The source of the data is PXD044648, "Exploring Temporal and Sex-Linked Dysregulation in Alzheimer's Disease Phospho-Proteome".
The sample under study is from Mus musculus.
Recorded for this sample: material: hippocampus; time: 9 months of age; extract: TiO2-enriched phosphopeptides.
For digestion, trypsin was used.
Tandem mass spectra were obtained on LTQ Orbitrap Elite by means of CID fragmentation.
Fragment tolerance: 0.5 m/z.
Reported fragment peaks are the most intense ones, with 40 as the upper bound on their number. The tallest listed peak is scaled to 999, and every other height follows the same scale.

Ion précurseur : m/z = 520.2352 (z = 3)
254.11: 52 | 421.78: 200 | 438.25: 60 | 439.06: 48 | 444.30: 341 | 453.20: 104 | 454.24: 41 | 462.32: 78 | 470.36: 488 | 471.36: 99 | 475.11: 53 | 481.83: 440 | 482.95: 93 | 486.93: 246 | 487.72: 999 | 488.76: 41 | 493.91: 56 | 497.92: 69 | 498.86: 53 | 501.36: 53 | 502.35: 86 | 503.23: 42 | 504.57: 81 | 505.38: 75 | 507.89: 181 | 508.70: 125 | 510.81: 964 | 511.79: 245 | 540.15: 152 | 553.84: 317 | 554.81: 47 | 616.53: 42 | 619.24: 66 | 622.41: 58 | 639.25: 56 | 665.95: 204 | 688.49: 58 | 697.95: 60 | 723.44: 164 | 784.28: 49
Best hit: IDSHPS[Phospho]PSHSSTVK (prob. 75%); else IDSHPSPSHSS[Phospho]TVK (prob. 5%); else IDSHPSPSHS[Phospho]STVK (prob. 5%)
Protein's organism: Mus musculus | Precursor neutral mass: 1557.684 Da
Identified fragments, assuming the first:
254.11: 52 [?] | 421.78: 200 [y8++] | 438.25: 60 [?] | 439.06: 48 [?] | 444.30: 341 [y12+++] | 453.20: 104 [b4] | 454.24: 41 [b4 M+1] | 462.32: 78 [?] | 470.36: 488 [?] | 471.36: 99 [?] | 475.11: 53 [?] | 481.83: 440 [?] | 482.95: 93 [?] | 486.93: 246 [?] | 487.72: 999 [parent-H3PO4+++] | 488.76: 41 [?] | 493.91: 56 [?] | 497.92: 69 [?] | 498.86: 53 [?] | 501.36: 53 [?] | 502.35: 86 [?] | 503.23: 42 [?] | 504.57: 81 [?] | 505.38: 75 [?] | 507.89: 181 [?] | 508.70: 125 [?] | 510.81: 964 [b9-H2O++] | 511.79: 245 [?] | 540.15: 152 [?] | 553.84: 317 [y10++] | 554.81: 47 [?] | 616.53: 42 [?] | 619.24: 66 [b6-H3PO4] | 622.41: 58 [y11++] | 639.25: 56 [?] | 665.95: 204 [y12++] | 688.49: 58 [?] | 697.95: 60 [?] | 723.44: 164 [y13++] | 784.28: 49 [?]